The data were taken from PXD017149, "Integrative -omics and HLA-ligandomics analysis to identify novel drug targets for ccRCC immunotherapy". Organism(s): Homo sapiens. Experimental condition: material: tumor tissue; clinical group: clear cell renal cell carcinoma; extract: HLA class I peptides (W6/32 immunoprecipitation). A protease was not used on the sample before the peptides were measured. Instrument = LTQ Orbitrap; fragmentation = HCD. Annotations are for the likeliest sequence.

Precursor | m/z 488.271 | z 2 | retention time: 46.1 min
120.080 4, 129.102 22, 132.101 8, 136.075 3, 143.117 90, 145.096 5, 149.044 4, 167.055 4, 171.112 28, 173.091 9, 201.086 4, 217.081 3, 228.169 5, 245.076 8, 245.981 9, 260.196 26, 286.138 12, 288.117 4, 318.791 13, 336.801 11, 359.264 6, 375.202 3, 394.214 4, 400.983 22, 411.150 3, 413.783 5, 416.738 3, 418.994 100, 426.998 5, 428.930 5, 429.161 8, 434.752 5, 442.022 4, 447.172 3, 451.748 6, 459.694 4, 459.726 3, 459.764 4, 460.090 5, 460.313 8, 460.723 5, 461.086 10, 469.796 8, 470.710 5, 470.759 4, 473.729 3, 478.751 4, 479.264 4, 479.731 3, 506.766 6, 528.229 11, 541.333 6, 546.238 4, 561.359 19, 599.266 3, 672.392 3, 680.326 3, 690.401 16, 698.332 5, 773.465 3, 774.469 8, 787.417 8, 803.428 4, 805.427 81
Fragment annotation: 132.101 y1 +L, 260.196 y2 +K, 690.401 y6, 805.427 y7 +D, 459.764 y8²⁺ +L, 171.112 b2 +GL, 286.138 b3 +D, 672.392 y6-H2O, 787.417 y7-H2O, 394.214 y7-H2O²⁺, 698.332 b7-H2O, 143.117 a2, 479.264 p-H2O²⁺
Proposed sequence: GLDDITTKL (99%)
Molecular formula: C42H74N10O16
Theoretical neutral mass: 974.5284 Da
Explained intensity: 41%
Backbone bonds with an ion: 5 of 8
Source protein: G protein-activated inward rectifier potassium channel 1 (KCNJ3, P48549)
Observed mass: 974.527 Da